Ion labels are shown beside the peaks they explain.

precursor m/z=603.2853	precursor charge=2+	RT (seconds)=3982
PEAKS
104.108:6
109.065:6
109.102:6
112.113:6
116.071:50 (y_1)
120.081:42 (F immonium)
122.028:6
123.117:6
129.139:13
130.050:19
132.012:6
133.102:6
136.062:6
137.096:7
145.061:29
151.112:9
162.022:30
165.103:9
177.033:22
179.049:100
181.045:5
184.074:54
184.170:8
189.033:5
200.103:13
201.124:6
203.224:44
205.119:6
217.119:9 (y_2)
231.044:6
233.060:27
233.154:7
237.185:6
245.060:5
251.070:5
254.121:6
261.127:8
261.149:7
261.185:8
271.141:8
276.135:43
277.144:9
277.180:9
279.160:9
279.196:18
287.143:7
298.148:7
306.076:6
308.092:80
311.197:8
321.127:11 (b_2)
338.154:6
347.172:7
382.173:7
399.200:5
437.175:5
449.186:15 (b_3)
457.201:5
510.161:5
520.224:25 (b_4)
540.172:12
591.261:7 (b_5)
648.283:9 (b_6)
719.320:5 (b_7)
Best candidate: [+42.0106]-MFQAAGAAQATP, 0.99
Chemical formula: C52H80N14O17S
Calculated mass: 1204.5547 Da
Bonds covered: 8 of 11
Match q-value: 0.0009
Organism: Mus musculus
Stretches of unproven order: M1-F2, A8-A10

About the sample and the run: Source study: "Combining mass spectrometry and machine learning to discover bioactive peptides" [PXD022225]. The sample was sourced from Mus musculus. Sample details: material: liver; strain: C57BL/KS; genotype: Lepr db/+; health: lean control; time: age 15 weeks. No digest: the peptides were measured without adding a protease. The peptide ions were fragmented by HCD.